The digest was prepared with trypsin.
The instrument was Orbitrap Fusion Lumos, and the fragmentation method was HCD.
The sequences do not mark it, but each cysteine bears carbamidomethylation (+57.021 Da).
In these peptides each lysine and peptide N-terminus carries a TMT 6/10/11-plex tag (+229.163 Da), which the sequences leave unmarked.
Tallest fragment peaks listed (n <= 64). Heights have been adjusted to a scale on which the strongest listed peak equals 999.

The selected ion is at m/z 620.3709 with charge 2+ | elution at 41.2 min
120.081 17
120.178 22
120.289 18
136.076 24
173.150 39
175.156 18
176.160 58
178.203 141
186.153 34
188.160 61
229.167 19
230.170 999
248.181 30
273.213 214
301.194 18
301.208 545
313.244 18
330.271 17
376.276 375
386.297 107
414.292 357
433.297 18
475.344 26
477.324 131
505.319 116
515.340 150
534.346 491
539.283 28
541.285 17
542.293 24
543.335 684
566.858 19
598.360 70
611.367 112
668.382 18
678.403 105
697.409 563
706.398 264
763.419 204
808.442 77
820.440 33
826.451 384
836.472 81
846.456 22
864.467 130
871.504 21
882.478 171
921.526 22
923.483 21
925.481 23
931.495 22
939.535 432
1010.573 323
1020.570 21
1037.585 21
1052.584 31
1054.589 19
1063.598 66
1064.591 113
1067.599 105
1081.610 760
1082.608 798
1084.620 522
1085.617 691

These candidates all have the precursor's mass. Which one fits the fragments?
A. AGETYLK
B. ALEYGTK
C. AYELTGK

Answer B: ALEYGTK. Matched ions (b and y): 4 for A, 12 for B and 7 for C.

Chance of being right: 99%
Fragment assignments:
136.076 → Imm-Y
230.170 → intact tag
273.213 → a1
301.208 → b1
376.276 → y1
386.297 → a2
414.292 → b2
477.324 → y2
515.340 → a3
534.346 → y3
543.335 → b3
611.367 → p-18^2+
678.403 → a4
697.409 → y4
706.398 → b4
763.419 → b5
808.442 → y5-18
826.451 → y5
836.472 → a6
846.456 → b6-18
864.467 → b6
921.526 → y6-18
939.535 → y6